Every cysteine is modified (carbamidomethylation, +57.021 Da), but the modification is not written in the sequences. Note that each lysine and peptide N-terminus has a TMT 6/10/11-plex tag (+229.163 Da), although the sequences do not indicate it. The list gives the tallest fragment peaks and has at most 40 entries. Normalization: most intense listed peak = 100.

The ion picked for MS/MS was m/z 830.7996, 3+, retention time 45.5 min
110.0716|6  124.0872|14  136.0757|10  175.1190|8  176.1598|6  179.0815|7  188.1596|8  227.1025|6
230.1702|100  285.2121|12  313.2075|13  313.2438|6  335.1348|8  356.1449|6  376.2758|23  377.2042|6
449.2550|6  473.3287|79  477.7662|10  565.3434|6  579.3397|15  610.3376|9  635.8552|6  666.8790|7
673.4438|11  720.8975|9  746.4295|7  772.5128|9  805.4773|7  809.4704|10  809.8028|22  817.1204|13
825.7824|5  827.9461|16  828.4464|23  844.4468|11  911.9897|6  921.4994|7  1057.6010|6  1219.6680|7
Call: M(+15.99)PGFKGEGPEVDVSLPK - 75%
Observed mass: 2489.377 Da
Fragment assignments: 230.17 is intact tag | 376.28 is y1 | 377.20 is b1 | 473.33 is y2 | 673.44 is y4 | 772.51 is y5 | 809.47 is precursor-CH4SO+++ | 809.80 is precursor-CH4SO+++ isotope | 1057.60 is y16++

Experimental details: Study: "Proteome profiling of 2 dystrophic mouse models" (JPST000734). The sample was obtained from Mus musculus. The sample: strain: C57BL/6 background; material: tibialis anterior muscle; health: mixed: healthy and Duchenne muscular dystrophy models; multiplexed genotypes: wild type, mdx, mdx52 (3 mice each); fraction: IEF fraction 67. Proteolysis: trypsin. The instrument in this experiment was Q Exactive; ions were fragmented by HCD.